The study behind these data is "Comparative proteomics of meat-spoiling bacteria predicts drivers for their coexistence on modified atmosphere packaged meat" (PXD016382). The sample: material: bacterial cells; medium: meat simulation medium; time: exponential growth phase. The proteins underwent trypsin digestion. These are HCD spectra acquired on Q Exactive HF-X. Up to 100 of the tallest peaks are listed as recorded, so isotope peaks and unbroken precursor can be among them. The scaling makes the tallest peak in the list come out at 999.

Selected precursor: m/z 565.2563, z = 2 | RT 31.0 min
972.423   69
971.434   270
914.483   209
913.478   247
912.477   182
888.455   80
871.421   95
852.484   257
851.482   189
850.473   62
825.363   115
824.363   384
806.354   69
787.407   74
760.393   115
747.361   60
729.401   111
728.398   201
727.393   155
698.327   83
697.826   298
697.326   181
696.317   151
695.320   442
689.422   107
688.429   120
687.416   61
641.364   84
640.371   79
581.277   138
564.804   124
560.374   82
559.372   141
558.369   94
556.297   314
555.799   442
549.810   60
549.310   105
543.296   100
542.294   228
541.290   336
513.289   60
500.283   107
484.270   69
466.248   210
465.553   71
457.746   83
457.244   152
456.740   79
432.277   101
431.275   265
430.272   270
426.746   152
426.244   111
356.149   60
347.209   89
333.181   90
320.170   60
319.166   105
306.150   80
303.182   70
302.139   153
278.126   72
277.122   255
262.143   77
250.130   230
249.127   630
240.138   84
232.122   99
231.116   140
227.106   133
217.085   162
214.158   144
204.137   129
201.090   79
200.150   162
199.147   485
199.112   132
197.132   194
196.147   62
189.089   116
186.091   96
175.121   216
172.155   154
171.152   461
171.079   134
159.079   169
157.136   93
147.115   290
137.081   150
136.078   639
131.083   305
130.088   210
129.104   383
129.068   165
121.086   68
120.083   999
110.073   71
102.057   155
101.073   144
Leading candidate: SAFENDYQR
Estimated confidence: 99%
Modified residues: none
Molecular formula: C48H68N14O18
Precursor error: +12.8 ppm
Matched intensity: 27%
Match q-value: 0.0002
Measured neutral mass: 1128.498 Da
Residues the ladder does not order: S1-A2
Matched peaks:
- 101.073: Q immonium
- 102.057: E immonium
- 120.083: F immonium
- 121.086: F immonium isotope
- 131.083: a2
- 136.078: Y immonium
- 137.081: Y immonium isotope
- 159.079: b2
- 175.121: y1
- 303.182: y2
- 306.150: b3
- 466.248: y3
- 581.277: y4
- 695.320: y5
- 696.317: y5 isotope
- 806.354: y6-H2O
- 824.363: y6
- 825.363: y6 isotope
- 971.434: y7
Likely co-fragmented peptide: EFYEKPSVK, 2+, precursor 563.80. Ions: y1 147.115, b2 277.122, y4 430.272, y5 558.369, y6 687.416, b5 697.326, y7 850.473